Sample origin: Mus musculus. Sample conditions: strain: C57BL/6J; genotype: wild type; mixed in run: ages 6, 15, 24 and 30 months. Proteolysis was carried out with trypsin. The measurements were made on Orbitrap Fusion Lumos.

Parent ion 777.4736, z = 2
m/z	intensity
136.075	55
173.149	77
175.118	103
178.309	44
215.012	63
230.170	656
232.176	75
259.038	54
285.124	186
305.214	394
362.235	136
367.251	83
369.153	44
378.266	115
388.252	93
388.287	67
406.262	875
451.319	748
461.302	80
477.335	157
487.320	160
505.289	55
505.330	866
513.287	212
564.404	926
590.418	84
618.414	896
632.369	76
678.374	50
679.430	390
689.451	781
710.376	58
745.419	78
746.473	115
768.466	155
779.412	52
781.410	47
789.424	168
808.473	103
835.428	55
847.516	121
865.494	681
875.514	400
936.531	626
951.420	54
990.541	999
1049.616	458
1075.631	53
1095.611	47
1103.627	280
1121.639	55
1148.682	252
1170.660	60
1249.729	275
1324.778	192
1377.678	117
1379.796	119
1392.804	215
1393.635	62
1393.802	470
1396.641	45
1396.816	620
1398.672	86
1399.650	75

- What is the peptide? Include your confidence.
  [+304.2071]-TVLAGEDLK[+304.2071] (0.99)

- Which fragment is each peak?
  {"b7": 990.541, "y2": 564.404, "b3": 618.414, "b1": 406.262, "b2": 505.330, "b4": 689.451, "y1": 451.319, "y5": 865.494, "y6": 936.531, "y7": 1049.616, "b6": 875.514, "intact tag": 305.214, "y3": 679.430, "b8": 1103.627, "y8": 1148.682, "b2-H2O": 487.320, "a2": 477.335, "prec-H2O++": 768.466, "a6": 847.516, "a1": 378.266, "b5": 746.473, "y4": 808.473, "a3": 590.418, "a8": 1075.631}

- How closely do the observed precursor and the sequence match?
  From the calculated m/z, 777.4734, an error of +0.3 ppm follows.

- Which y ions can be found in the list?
  y1, y2, y3, y4, y5, y6, y7 and y8.